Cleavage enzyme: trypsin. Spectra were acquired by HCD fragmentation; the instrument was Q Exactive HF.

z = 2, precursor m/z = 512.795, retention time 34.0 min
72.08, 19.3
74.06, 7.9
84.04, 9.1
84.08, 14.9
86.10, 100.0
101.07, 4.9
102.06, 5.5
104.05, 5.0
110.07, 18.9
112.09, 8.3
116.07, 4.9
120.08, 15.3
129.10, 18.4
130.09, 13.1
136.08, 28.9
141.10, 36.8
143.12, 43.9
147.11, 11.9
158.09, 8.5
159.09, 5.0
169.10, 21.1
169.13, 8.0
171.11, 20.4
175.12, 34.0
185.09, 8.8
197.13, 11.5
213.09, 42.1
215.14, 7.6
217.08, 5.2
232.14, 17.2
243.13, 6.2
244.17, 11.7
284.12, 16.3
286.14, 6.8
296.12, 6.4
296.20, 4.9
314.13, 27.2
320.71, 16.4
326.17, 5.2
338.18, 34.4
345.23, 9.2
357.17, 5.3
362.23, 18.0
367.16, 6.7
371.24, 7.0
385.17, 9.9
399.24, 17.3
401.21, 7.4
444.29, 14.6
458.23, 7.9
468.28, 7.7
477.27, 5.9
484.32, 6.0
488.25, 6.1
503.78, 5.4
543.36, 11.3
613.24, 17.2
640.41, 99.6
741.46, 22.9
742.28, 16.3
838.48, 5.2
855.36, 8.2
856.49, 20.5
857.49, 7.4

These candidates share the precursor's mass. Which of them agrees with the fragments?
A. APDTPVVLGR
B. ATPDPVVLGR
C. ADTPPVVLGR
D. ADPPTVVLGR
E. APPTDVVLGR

A
Ion matches (b and y): 14 for A, 9 for B, 9 for C, 9 for D and 8 for E.

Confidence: 0.99
Peak assignments: [(72.08, "imm. V"), (74.06, "imm. T"), (86.10, "imm. L/I"), (112.09, "imm. R-NH3"), (141.10, "a2"), (143.12, "int LG-CO"), (158.09, "y1-NH3"), (169.10, "b2"), (169.13, "int PV-CO"), (171.11, "int LG"), (175.12, "y1"), (185.09, "int PD-CO"), (197.13, "int PV"), (213.09, "int PD"), (217.08, "int DT"), (232.14, "y2"), (284.12, "b3"), (296.12, "int PDT-H2O"), (296.20, "int PVV"), (314.13, "int PDT"), (320.71, "y6++"), (345.23, "y3"), (357.17, "a4"), (362.23, "y7-H2O++"), (367.16, "b4-H2O"), (371.24, "y7++"), (385.17, "b4"), (444.29, "y4"), (468.28, "y9-H2O++"), (477.27, "y9++"), (503.78, "prec-H2O++"), (543.36, "y5"), (640.41, "y6"), (741.46, "y7"), (838.48, "y8-H2O"), (856.49, "y8")]